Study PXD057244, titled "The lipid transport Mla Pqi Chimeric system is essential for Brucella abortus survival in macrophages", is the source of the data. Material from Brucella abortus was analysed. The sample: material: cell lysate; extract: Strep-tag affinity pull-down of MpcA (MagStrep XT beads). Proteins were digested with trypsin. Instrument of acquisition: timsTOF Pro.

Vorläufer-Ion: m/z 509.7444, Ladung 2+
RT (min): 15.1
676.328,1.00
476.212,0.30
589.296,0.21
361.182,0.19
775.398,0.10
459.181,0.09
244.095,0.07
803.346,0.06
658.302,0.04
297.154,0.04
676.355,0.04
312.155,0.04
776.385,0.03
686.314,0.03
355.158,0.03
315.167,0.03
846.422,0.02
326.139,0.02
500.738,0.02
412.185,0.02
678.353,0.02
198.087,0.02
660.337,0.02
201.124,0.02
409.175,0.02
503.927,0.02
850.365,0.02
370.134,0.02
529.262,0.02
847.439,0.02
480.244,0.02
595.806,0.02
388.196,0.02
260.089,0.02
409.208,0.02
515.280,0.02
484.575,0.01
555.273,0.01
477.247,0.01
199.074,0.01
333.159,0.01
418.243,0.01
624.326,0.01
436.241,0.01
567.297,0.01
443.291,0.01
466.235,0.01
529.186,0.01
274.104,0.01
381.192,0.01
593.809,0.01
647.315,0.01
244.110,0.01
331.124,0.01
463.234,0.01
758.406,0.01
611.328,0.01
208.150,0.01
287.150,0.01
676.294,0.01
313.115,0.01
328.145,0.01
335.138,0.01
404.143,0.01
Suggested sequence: GDAVSIN(+0.98)GER
Estimated confidence: confident
Chemical formula: C40H67N13O18
Error: +1.5 ppm
Source protein: Argininosuccinate synthase (argG, Q57FU2)
Residues: 232-241
Peaks accounted for:
* 361.182 = y3
* 476.212 = y4
* 589.296 = y5
* 676.328 = y6
* 775.398 = y7
* 388.196 = y7^2
* 846.422 = y8
* 244.095 = b3
* 658.302 = b7
* 459.181 = y4-NH3
* 412.185 = b5-H2O
* 500.738 = prec-H2O^2
* 201.124 = internal SI